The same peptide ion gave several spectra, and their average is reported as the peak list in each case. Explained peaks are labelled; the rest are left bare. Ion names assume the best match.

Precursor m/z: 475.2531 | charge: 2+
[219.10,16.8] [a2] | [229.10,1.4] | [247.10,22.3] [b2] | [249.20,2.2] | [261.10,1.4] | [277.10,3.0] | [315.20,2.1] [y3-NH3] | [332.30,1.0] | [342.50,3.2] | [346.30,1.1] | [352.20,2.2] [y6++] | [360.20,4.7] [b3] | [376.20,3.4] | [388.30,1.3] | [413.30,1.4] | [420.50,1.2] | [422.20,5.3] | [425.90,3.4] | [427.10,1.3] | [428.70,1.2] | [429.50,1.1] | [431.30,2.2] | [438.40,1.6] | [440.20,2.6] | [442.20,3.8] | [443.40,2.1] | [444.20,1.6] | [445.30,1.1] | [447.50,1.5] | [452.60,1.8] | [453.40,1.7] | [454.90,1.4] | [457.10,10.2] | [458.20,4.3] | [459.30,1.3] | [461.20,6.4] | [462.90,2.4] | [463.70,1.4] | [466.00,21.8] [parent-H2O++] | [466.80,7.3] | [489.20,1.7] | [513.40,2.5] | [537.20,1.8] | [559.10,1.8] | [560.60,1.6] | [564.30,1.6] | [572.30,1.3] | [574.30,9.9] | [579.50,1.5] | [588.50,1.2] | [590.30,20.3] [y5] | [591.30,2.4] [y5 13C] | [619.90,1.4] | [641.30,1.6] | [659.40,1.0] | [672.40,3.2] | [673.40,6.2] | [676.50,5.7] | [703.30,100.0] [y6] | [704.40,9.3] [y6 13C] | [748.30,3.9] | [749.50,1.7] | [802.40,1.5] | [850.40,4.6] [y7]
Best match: VFLEENAK - firm, 99%
PTMs: none | Chemical formula: C43H68N10O14 | Share of listed intensity explained: 60% | Backbone bonds with an ion: 3 of 7 | Protein match: Protein arg11, mitochondrial (arg11, P31318) | Residues: 165-172 | Order not shown by the fragments: E4-K8

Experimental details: Taxon: Schizosaccharomyces pombe. Fragmentation by CID. Low-resolution MS/MS; allow 0.5 m/z on fragment masses.